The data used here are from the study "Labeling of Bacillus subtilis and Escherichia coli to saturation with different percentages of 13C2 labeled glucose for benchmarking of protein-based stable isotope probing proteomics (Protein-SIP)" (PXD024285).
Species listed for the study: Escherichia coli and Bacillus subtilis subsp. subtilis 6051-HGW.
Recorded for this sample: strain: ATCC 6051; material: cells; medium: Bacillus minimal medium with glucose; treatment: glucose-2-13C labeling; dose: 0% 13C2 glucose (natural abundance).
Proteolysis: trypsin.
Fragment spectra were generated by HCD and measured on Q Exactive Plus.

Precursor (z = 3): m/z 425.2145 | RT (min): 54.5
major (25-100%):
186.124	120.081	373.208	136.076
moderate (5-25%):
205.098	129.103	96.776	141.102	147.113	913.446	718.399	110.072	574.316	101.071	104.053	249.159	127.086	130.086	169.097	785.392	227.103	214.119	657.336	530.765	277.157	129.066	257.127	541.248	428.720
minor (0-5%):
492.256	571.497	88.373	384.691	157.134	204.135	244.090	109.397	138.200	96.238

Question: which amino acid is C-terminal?
That is lysine (K).

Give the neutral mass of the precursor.
The calculation (m/z − 1.00728) × 3 returns 1272.622 Da.

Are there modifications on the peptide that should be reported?
The answer is no.

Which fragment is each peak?
- y1 +K, 147.11
- y3 +PE, 373.21
- y5 +FH, 657.34
- y6 +Q, 785.39
- y7 2+ +A, 428.72
- y8 +G, 913.45
- y9 2+ +F, 530.77
- b2 +NV, 214.12
- y1-H2O, 129.10
- y1-NH3, 130.09
- y4-H2O, 492.26
- y6-NH3 2+, 384.69
- a2, 186.12
- internal GA, 129.07
- internal FG, 205.10
- internal PE, 227.10
- internal GAQ, 257.13
- imm Q, 101.07
- imm H, 110.07
- imm F, 120.08

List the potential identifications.
NVFGAQFHPEK
Reliability: high, 99%
Runners-up: none

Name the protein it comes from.
Imidazole glycerol phosphate synthase subunit HisH (hisH, O34565, Bacillus subtilis), residues 179 to 189.

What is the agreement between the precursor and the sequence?
The mass error is -2.7 ppm, as the calculated m/z is 425.2157.

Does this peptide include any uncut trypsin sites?
Zero.